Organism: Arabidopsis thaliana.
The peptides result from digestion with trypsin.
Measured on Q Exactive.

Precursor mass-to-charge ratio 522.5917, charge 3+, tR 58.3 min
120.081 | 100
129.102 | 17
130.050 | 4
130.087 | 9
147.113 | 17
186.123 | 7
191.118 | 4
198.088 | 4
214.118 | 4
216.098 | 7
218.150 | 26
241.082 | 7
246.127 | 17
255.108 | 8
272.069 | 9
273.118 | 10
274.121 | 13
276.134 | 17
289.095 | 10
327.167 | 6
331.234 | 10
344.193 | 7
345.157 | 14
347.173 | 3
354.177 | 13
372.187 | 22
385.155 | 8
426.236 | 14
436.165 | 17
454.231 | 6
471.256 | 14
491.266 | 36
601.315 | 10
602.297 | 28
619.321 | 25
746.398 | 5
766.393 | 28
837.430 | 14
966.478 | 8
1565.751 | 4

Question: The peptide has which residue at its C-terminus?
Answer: Lysine, written K.

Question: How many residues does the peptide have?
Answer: A total of 14 residues.

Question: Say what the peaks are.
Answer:
imm(F)	120.081
a2	129.102
y1-NH3	130.087
y1	147.113
int(NV-CO)	186.123
int(TN-H2O)	198.088
int(NV)	214.118
int(TN)	216.098
y2	218.150
int(C[Carbamidomethyl]I-CO)	246.127
int(GTN-H2O)	255.108
int(GTN)	273.118
int(C[Carbamidomethyl]I)	274.121
int(FQ)	276.134
int(QC[Carbamidomethyl])	289.095
y3	331.234
a4	344.193
int(C[Carbamidomethyl]IA)	345.157
int(AFQ)	347.173
b4-H2O	354.177
b4	372.187
int(FQC[Carbamidomethyl])	436.165
b5-NH3	454.231
b5	471.256
y4	491.266
y5-NH3	602.297
y5	619.321
y6	766.393
y7	837.430
y8	966.478

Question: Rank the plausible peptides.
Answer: VGTNVEEAFQC[Carbamidomethyl]IAK (prob. 99%)

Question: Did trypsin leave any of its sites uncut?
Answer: None.

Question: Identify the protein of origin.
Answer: Ras-related protein RABG3f (RABG3F, Q9LS94), residues 161 to 174.

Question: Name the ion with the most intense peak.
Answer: That peak, m/z 120.081, is imm(F): the immonium ion of phenylalanine.